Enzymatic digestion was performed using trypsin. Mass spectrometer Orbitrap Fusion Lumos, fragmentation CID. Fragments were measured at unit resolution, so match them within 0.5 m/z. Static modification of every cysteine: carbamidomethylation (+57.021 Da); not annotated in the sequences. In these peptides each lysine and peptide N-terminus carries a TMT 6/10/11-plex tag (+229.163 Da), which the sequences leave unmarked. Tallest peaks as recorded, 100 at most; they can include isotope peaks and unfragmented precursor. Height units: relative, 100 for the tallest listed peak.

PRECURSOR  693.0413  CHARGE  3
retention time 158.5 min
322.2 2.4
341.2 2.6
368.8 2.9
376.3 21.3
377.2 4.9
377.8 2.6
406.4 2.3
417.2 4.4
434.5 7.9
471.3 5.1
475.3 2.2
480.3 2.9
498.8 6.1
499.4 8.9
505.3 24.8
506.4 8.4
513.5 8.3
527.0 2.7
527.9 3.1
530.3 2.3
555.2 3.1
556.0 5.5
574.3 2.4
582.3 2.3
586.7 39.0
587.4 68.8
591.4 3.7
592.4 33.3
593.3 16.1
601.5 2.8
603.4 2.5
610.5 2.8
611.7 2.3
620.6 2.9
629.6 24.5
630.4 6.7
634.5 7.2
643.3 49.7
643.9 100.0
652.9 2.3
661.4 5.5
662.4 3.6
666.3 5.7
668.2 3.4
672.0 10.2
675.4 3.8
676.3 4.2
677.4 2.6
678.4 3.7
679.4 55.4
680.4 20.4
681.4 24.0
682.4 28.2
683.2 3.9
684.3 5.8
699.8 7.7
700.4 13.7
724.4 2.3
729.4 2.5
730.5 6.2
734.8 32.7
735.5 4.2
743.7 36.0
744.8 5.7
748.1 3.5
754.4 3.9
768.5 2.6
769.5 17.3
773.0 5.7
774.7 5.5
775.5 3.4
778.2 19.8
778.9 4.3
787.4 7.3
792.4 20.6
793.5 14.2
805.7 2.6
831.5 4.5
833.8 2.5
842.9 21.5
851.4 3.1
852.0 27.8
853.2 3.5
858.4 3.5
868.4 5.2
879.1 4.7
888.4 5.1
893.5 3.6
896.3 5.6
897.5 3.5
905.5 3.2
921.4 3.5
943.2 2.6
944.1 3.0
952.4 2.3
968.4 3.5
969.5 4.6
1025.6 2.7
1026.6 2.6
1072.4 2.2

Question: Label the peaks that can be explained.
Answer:
679.4	y4
643.3	b9²⁺
586.7	b8²⁺
743.7	b11²⁺
592.4	y3
505.3	y2
842.9	b13-H2O²⁺ or b13-NH3²⁺
376.3	y1
792.4	y5
680.4	y4 M+1
593.3	y3 M+1
506.4	y2 M+1
513.5	b7²⁺
661.4	y4-H2O
377.2	y1 M+1
905.5	y6
480.3	b2
1025.6	b7

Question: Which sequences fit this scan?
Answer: LHGDMLEM(ox)ILSSEK
Confidence in the match: 0.98